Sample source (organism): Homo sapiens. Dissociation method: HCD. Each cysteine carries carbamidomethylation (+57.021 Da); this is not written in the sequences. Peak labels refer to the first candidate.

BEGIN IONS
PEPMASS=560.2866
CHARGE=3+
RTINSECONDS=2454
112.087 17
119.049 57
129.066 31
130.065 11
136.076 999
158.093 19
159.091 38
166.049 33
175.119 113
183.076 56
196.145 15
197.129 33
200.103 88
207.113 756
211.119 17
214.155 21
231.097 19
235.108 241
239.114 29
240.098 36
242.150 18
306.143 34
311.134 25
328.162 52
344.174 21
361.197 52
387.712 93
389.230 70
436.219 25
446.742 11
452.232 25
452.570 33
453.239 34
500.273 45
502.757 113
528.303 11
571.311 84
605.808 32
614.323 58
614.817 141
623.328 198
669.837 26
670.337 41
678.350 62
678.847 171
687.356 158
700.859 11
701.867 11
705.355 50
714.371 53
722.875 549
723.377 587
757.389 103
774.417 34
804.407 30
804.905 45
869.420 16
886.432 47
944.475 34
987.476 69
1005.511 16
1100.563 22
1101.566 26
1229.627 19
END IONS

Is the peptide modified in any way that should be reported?
No, none.

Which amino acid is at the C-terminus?
The residue is tryptophan (W).

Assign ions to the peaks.
361.197 y2 +RW, 774.417 y5 +WAR, 387.712 y5++, 452.232 y6++ +E, 502.757 y7++ +T, 623.328 y9++ +QL, 687.356 y10++ +Q, 722.875 y11++ +A, 804.407 y12++ +Y, 235.108 b2 +AY, 306.143 b3 +A, 344.174 y2-NH3, 500.273 y3-NH3, 571.311 y4-NH3, 757.389 y5-NH3, 886.432 y6-NH3, 987.476 y7-NH3, 1100.563 y8-NH3, 614.323 y9-H2O++, 614.817 y9-NH3++, 678.350 y10-H2O++, 678.847 y10-NH3++, 207.113 a2, 200.103 AQ internal, 214.155 QL-CO internal, 231.097 TE internal, 242.150 QL internal, 328.162 AQQ internal, 112.087 imm R-NH3, 136.076 imm Y, 159.091 imm W, 723.377 y11++ 13C, 804.905 y12++ 13C, 1101.566 y8-NH3 13C

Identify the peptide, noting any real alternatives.
AYAQQLTEWARRW (prob. 0.99)

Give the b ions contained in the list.
b2 and b3.

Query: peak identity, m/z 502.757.
At m/z 502.757: y7++, corresponding to the last 7 residues (TEWARRW), charge 2+.

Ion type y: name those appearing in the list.
y2, y5, y6, y7, y9, y10, y11 and y12.

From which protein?
Protein kinase C and casein kinase substrate in neurons protein 2 (PACSIN2, Q9UNF0), residues 54 to 66.